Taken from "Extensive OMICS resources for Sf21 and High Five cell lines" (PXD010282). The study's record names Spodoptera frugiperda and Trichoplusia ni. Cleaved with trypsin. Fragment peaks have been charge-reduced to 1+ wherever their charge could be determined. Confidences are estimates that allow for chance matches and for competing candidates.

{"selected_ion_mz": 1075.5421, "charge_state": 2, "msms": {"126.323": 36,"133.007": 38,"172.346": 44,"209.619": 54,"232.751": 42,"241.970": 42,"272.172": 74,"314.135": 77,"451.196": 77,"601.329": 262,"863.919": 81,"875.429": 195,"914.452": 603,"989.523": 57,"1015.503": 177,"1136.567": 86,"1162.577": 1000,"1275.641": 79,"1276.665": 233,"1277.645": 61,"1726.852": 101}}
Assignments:
y2 +PR	272.17
y5 +SEI	601.33
y8 +PTD	914.45
y9 +T	1015.50
y10 +F	1162.58
y11 +I	1275.64
b8	875.43
int. PDT	314.14
Likeliest peptide: (pyro)-QISLPDTHIFTPTDSEIPR [fairly high]
Mods: cyclisation to pyroglutamate on the N-terminus | Chemical formula: C96H148N24O32 | Calculated monoisotopic mass: 2149.0691 Da | Error: +0.2 ppm | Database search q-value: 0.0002 | From protein: Uncharacterized protein LOC113504835 isoform X1 (LOC113504835, A0A7E5WR35) | Position in protein: 601-619 | Organism: Trichoplusia ni | Neutral mass: 2149.070 Da | Stretches of unproven order: Q1-H8, P12-D14, S15-I17, P18-R19